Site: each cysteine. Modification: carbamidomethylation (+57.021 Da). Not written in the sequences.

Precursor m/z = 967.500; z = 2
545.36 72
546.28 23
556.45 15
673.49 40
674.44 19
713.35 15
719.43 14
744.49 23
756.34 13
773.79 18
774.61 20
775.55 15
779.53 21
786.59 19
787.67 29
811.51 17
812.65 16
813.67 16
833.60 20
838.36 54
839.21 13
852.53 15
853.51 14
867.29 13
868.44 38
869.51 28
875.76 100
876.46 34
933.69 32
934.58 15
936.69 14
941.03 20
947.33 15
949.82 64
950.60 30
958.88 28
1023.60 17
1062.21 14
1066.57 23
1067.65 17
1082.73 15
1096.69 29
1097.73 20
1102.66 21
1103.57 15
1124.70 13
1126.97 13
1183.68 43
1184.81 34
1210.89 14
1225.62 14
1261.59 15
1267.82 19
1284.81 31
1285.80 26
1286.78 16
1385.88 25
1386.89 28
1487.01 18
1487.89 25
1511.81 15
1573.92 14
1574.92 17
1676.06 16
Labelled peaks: {"556.45": "y6", "811.51": "y9 +PSA", "868.44": "y10 +G", "1082.73": "y12 +IT", "1210.89": "y14 +GA", "1267.82": "y15 +G", "875.76": "y21++", "852.53": "b11", "1066.57": "b13 +IT", "1067.65": "b13 isotope"}
Ranked matches:
1) ALPAAGADGGAITGPSAGPVAGR: fairly confident
Modifications: none
Cleavages seen: 7 of 22
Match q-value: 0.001
From protein: J domain-containing protein (CHLRE_01g040250v5, A0A2K3E7C3)
Location: 565-587
Neutral mass: 1932.985 Da

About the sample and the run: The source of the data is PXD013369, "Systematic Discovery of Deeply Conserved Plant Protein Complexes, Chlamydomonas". The specimen is from Chlamydomonas reinhardtii. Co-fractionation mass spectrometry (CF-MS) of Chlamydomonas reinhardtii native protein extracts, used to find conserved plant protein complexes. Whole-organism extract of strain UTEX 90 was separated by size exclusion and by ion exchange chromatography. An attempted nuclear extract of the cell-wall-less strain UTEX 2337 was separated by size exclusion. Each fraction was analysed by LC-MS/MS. Proteolytic enzyme: trypsin. Low-resolution MS/MS; allow 0.5 m/z on fragment masses.